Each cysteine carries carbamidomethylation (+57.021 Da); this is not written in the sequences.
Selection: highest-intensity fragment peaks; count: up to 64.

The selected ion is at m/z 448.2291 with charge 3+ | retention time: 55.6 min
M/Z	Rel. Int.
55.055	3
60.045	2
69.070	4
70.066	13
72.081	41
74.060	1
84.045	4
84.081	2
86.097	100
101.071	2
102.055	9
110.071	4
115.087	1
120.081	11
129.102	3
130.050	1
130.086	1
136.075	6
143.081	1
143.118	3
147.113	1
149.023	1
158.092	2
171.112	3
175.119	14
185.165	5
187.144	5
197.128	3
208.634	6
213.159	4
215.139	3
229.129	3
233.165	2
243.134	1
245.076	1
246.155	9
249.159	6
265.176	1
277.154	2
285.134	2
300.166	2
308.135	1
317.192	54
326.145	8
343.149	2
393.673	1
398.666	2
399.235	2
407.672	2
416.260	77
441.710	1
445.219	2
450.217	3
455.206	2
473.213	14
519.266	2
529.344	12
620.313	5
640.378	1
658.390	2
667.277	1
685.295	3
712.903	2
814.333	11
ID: STHFPDEIVAAR
Estimated confidence: 99%
Mods: none; Molecular formula: C59H91N17O19; Calculated mass: 1341.6677 Da; Error: -1.7 ppm; Matched intensity: 89%; From protein: glutamine--fructose-6-phosphate transaminase (isomerizing) (CNAG_01164, J9VNJ0); Location: 197-208; Stretches of unproven order: S1-H3, P5-D6
Interpreted peaks: a1 at 60.05, imm(P) at 70.07, imm(V) at 72.08, imm(T) at 74.06, imm(E-H2O) at 84.05, imm(L/I) at 86.10, imm(E) at 102.06, imm(H) at 110.07, internal AA-CO at 115.09, imm(F) at 120.08, internal AA at 143.08, internal VA-CO at 143.12, y1-NH3 at 158.09, internal VA at 171.11, y1 at 175.12, internal IV-CO at 185.17, y4 2+ at 208.63, internal IV at 213.16, internal EI-CO at 215.14, y2-NH3 at 229.13, internal EI at 243.13, internal DE at 245.08, y2 at 246.16, y5 2+ at 265.18, internal HF at 285.13, y3-NH3 at 300.17, b3-H2O at 308.14, y3 at 317.19, b3 at 326.15, b6 2+ at 343.15, b7-H2O 2+ at 398.67, y4-NH3 at 399.24, b7 2+ at 407.67, y4 at 416.26, a4 at 445.22, b4-H2O at 455.21, b4 at 473.21, y5 at 529.34, y6-H2O at 640.38, y6 at 658.39, b6-H2O at 667.28, b6 at 685.30, b7 at 814.33

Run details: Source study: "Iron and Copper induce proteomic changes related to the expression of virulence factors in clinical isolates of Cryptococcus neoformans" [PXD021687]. Taxon: Cryptococcus neoformans VNI. The sample: strain: clinical isolate 2807 (VNI); material: cytoplasmic protein extract of yeast cells; medium: minimal medium. For digestion, trypsin was used. Source instrument: Q Exactive HF.